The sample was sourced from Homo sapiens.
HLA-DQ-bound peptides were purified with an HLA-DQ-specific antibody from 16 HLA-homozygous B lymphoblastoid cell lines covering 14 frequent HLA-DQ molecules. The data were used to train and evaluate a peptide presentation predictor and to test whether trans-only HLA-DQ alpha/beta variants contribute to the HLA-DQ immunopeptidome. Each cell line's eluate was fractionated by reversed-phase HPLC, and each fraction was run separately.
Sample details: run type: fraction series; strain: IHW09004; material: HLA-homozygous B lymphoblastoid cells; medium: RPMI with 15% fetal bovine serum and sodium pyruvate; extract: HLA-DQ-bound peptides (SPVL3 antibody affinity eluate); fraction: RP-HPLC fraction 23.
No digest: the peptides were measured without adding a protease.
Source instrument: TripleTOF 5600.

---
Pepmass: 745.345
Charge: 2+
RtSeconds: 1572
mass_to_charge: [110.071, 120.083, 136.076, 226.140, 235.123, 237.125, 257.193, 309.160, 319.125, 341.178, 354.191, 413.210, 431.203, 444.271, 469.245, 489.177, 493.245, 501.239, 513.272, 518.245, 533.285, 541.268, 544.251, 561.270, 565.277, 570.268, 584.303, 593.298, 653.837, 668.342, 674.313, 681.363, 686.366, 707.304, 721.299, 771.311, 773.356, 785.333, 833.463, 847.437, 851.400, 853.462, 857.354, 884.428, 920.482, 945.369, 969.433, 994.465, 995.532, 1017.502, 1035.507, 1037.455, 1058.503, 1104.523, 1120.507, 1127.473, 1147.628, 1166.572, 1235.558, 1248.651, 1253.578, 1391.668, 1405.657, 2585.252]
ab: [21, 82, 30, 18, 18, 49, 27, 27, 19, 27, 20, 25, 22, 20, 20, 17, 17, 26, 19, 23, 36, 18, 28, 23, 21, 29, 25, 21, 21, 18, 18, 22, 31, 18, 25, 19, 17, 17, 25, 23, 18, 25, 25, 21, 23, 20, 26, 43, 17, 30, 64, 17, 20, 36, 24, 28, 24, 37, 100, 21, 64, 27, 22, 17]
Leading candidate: KMALNQFSDMSFA, near certain
Mods: none
Formula: C65H100N16O20S2
Monoisotopic mass: 1488.6741 Da
Matched intensity: 34%
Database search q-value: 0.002
Protein match: Pro-cathepsin H (CTSH, P09668)
Residues: 76-88
Taxon: Homo sapiens
Precursor neutral mass: 1488.675 Da
Peak annotations:
y(2)+: 237.125
b(4)+: 444.271
b(6)+: 686.366
b(7)+: 833.463
b(8)+: 920.482
b(9)+: 1035.507
b(9)++: 518.245
b(10)+: 1166.572
b(11)+: 1253.578
b(5)-NH3+: 541.268
b(6)-H2O+: 668.342
b(9)-H2O+: 1017.502
b(11)-H2O+: 1235.558
imm(F): 120.083